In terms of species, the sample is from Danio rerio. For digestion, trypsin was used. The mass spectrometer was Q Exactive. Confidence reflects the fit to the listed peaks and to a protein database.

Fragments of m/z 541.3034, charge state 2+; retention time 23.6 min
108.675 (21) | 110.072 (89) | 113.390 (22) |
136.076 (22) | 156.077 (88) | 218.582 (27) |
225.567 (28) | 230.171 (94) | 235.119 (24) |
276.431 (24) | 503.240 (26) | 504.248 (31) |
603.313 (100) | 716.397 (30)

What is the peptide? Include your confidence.
(+229.16)-NC(+57.02)VILPH
Confidence: high, 98%
Other possibilities: none

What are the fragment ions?
603.313 [b3] | 230.171 [cleaved tag] | 110.072 [immonium H] | 156.077 [y1] | 504.248 [b2] | 716.397 [b4] | 235.119 [y2-H2O]

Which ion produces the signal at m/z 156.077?
Ion y1 is the peak at m/z 156.077: the last residue (H), charge 1+.